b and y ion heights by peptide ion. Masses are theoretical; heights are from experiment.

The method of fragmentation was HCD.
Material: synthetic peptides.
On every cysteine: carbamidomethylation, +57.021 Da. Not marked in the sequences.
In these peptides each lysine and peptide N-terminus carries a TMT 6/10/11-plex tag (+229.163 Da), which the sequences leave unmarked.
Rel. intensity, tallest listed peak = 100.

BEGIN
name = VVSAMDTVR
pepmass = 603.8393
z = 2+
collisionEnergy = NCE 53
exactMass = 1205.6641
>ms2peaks
175.1190:98 <y1>
274.1874:12 <y2>
329.2386:100 <b1>
375.2350:31 <y3>
428.3070:26 <b2>
490.2620:2 <y4>
515.3391:33 <b3>
586.3762:22 <b4>
621.3025:2 <y5>
717.4167:3 <b5>
779.3716:1 <y7>
832.4436:7 <b6>
END

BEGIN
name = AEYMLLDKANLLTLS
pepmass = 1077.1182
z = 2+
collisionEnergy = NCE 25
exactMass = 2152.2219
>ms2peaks
301.2073:3 <b1>
430.2499:6 <b2>
433.2657:1 <y4>
593.3132:3 <b3>
660.3926:1 <y6>
711.9070:5 <b8^2+>
724.3537:5 <b4>
747.4255:8 <b9^2+>
804.4470:9 <b10^2+>
837.4378:6 <b5>
860.9890:38 <b11^2+>
917.5311:77 <b12^2+>
950.5219:7 <b6>
968.0549:69 <b13^2+>
1024.5969:100 <b14^2+>
1065.5488:21 <b7>
1088.6876:19 <y8>
1203.7146:6 <y9>
1316.7987:3 <y10>
1422.8066:1 <b8>
1429.8827:2 <y11>
1493.8438:2 <b9>
END

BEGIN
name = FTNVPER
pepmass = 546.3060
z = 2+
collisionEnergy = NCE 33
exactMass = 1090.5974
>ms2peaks
175.1190:100 <y1>
304.1616:1 <y2>
377.2386:18 <b1>
401.2143:16 <y3>
478.2863:6 <b2>
500.2827:6 <y4>
592.3292:43 <b3>
614.3256:8 <y5>
691.3976:64 <b4>
715.3734:17 <y6>
917.4930:31 <b6>
END

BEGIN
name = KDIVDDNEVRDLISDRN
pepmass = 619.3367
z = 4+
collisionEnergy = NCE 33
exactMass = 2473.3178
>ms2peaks
133.0608:5 <y1>
289.1619:33 <y2>
294.2177:10 <b1^2+>
351.7312:92 <b2^2+>
408.2732:15 <b3^2+>
457.8074:10 <b4^2+>
491.2209:13 <y4>
515.3209:41 <b5^2+>
544.2964:100 <y9^2+>
548.3104:13 <b10^3+>
572.8344:79 <b6^2+>
604.3049:8 <y5>
608.8177:15 <y10^2+>
624.3474:10 <b12^3+>
629.8558:28 <b7^2+>
662.0421:13 <b13^3+>
665.8391:51 <y11^2+>
691.0527:5 <b14^3+>
694.3771:82 <b8^2+>
717.3890:15 <y6>
723.3526:23 <y12^2+>
729.3950:46 <b15^3+>
743.9113:5 <b9^2+>
780.8661:5 <y13^2+>
830.4003:10 <y14^2+>
832.4159:10 <y7>
886.9423:18 <y15^2+>
END

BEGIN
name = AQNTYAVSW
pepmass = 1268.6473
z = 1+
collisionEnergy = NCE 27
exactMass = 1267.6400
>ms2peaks
301.2073:4 <b1>
429.2659:8 <b2>
543.3088:10 <b3>
644.3565:19 <b4>
807.4199:38 <b5>
878.4570:70 <b6>
968.4472:1 <y8>
977.5254:100 <b7>
1064.5574:39 <b8>
END

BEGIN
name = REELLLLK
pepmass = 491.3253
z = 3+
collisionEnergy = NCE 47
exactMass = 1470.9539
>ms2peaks
193.6393:13 <b1^2+>
258.1606:16 <b2^2+>
322.6819:100 <b3^2+>
376.2757:72 <y1>
379.2239:25 <b4^2+>
386.2713:8 <b1>
435.7660:20 <b5^2+>
489.3598:62 <y2>
492.3080:4 <b6^2+>
515.3139:5 <b2>
602.4438:24 <y3>
644.3565:31 <b3>
715.5280:5 <y4>
757.4406:20 <b4>
870.5247:15 <b5>
983.6087:4 <b6>
END

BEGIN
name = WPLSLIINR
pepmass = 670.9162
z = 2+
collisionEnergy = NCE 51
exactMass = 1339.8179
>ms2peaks
175.1190:100 <y1>
289.1619:21 <y2>
402.2459:17 <y3>
416.2495:99 <b1>
513.3023:8 <b2>
515.3300:10 <y4>
626.3864:31 <b3>
628.4141:7 <y5>
713.4184:60 <b4>
715.4461:11 <y6>
826.5024:12 <b5>
828.5302:5 <y7>
925.5829:17 <y8>
END

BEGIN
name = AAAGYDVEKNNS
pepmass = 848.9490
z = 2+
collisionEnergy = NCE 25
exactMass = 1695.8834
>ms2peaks
301.2073:45 <b1>
372.2444:45 <b2>
443.2816:55 <b3>
500.3030:18 <b4>
663.3663:18 <b5>
682.3847:45 <b9^2+>
691.3936:45 <y4>
739.4062:45 <b10^2+>
778.3933:100 <b6>
796.4277:82 <b11^2+>
820.4362:18 <y5>
877.4617:18 <b7>
919.5046:82 <y6>
1006.5043:18 <b8>
1034.5316:18 <y7>
1254.6163:18 <y9>
1325.6534:18 <y10>
1396.6906:9 <y11>
END

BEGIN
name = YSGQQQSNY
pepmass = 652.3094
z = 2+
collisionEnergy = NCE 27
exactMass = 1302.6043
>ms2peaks
182.0812:8 <y1>
296.1241:22 <y2>
383.1561:13 <y3>
393.2336:8 <b1>
480.2656:15 <b2>
511.2147:5 <y4>
537.2870:22 <b3>
639.2733:2 <y5>
665.3456:100 <b4>
793.4042:97 <b5>
921.4628:88 <b6>
1008.4948:59 <b7>
1122.5377:9 <b8>
END

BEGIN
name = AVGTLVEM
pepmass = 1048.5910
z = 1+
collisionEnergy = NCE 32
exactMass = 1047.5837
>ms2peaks
301.2073:48 <b1>
378.1693:1 <y3>
400.2757:49 <b2>
457.2972:27 <b3>
558.3448:85 <b4>
671.4290:100 <b5>
748.3909:2 <y7>
770.4974:69 <b6>
899.5400:43 <b7>
END

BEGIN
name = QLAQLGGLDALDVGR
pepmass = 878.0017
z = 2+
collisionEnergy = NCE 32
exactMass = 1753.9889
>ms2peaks
175.1190:14 <y1>
232.1404:8 <y2>
331.2088:100 <y3>
358.2288:50 <b1>
446.2358:7 <y4>
471.3128:34 <b2>
542.3500:30 <b3>
559.3198:2 <y5>
630.3569:62 <y6>
670.4086:38 <b4>
745.3839:5 <y7>
783.4926:26 <b5>
840.5141:10 <b6>
858.4680:2 <y8>
897.5355:8 <b7>
915.4894:6 <y9>
972.5109:27 <y10>
1010.6196:6 <b8>
1085.5950:15 <y11>
1125.6465:28 <b9>
1213.6536:10 <y12>
1284.6907:19 <y13>
1309.7677:3 <b11>
1397.7747:17 <y14>
1424.7947:24 <b12>
1523.8630:2 <b13>
1580.8845:3 <b14>
END

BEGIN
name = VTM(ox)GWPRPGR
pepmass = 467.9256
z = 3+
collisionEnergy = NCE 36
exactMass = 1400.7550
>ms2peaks
165.1002:6 <y3^2+>
175.1190:82 <y1>
232.1404:6 <y2>
291.6772:44 <y5^2+>
329.1932:100 <y3>
329.2386:41 <b1>
384.7168:15 <y6^2+>
413.2275:24 <y7^2+>
430.2863:38 <b2>
485.2943:15 <y4>
537.2691:9 <y9^2+>
577.3217:15 <b3>
582.3470:50 <y5>
614.3289:6 <b9^2+>
634.3431:50 <b4>
768.4264:9 <y6>
820.4225:6 <b5>
825.4478:9 <y7>
END

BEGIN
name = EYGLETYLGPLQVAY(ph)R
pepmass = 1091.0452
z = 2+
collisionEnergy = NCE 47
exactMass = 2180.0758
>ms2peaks
175.1190:52 <y1>
359.2128:100 <b1>
418.1486:7 <y2>
489.1857:10 <y3>
522.2761:35 <b2>
579.2976:61 <b3>
588.2542:8 <y4>
692.3817:30 <b4>
821.4243:39 <b5>
922.4719:26 <b6>
926.4495:5 <y7>
983.4710:5 <y8>
1085.5353:7 <b7>
1198.6193:3 <b8>
1255.6407:6 <b9>
END

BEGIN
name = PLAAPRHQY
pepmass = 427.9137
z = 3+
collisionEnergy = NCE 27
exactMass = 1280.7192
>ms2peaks
182.0812:13 <y1>
310.1397:5 <y2>
327.2230:2 <b1>
350.6799:12 <y5^2+>
386.1985:3 <y6^2+>
418.2712:48 <b6^2+>
421.7170:1 <y7^2+>
440.3070:32 <b2>
447.1987:2 <y3>
486.8007:100 <b7^2+>
511.3441:71 <b3>
550.8300:37 <b8^2+>
582.3813:20 <b4>
603.2997:3 <y4>
700.3525:49 <y5>
771.3896:7 <y6>
835.5352:5 <b6>
842.4268:4 <y7>
END